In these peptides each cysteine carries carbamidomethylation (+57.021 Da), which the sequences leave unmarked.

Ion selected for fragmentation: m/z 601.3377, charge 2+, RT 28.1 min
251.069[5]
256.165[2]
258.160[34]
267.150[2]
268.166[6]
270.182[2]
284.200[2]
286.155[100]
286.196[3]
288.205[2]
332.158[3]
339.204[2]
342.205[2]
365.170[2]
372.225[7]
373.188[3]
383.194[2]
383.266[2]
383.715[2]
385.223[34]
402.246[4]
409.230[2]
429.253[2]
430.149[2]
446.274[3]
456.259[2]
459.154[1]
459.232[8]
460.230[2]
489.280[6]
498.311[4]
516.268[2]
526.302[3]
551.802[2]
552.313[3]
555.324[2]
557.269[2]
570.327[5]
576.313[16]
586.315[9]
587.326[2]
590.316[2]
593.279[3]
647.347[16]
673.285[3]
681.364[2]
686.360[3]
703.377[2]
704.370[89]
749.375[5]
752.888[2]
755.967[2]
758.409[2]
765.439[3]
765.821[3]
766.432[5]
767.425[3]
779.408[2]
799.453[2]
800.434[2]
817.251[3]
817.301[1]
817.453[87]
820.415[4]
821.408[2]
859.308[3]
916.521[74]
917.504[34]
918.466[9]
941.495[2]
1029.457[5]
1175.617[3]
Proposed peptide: VWVLGASSGLGR
P(correct): 0.99
Could also be: none close
Elemental formula: C54H88N16O15
Bond coverage: 8 of 11
Species: Myxococcus xanthus
Order not shown by the fragments: G9-R12
Annotated peaks:
b2	286.155
y8	704.370
y9	817.453
y10	916.521
a2	258.160
b3	385.223
y7	647.347
y6	576.313
y5	489.280
y4	402.246
b4	498.311
y8-H2O	686.360
b8	800.434
y11^2	551.802
y9^2	409.230
b5	555.324
int WVLG	456.259
int VLG	270.182

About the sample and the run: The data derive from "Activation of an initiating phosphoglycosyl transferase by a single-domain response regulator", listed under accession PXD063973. The biological source of the sample is Myxococcus xanthus DK 1622. Conditions of this sample: strain: DK1622 background; material: cells. Proteins were cut into peptides with trypsin. Fragmentation: HCD; instrument: Orbitrap Exploris 480.